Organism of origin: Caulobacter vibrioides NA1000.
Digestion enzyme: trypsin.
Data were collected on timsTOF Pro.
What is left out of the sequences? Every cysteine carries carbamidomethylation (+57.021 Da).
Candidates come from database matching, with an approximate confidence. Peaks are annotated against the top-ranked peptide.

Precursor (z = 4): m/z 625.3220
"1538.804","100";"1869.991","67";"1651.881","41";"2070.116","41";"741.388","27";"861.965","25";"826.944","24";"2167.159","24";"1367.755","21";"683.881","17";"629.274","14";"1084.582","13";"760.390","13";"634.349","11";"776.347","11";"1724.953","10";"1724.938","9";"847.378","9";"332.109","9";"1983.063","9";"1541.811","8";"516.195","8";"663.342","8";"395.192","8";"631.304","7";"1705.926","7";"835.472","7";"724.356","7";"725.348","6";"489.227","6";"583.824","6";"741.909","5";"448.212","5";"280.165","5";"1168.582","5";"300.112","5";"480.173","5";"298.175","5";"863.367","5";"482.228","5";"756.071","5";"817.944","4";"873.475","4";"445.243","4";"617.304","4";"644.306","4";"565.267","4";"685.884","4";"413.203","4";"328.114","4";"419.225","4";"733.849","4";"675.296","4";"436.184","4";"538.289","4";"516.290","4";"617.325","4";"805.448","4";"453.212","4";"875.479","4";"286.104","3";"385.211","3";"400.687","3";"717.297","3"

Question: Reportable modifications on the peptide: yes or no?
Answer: No, nothing to report.

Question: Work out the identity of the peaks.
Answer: y3 (453.212) | y5 (663.342) | y7 (873.475) | y9^2+ (583.824) | y10^2+ (634.349) | y11^2+ (683.881) | y12^2+ (741.388) | y13 (1538.804) | y14 (1651.881) | y15^2+ (861.965) | y16 (1869.991) | y17 (1983.063) | y18 (2070.116) | y19 (2167.159) | b3 (332.109) | b5 (516.195) | b6 (629.274) | b7 (776.347) | b8 (847.378) | y3-NH3 (436.184) | y14-NH3^2+ (817.944) | y15-NH3 (1705.926) | PSI-H2O internal (280.165) | PSI internal (298.175) | DDP internal (328.114) | DPSI internal (413.203) | SIFA internal (419.225) | PSIF internal (445.243)

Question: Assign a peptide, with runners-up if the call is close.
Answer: TDDPSIFAIGDVTHRPLPLYDR (0.98)

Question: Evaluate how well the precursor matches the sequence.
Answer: Theoretical m/z = 625.3223, thus error = -0.5 ppm.

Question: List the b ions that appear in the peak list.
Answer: b3, b5, b6, b7 and b8.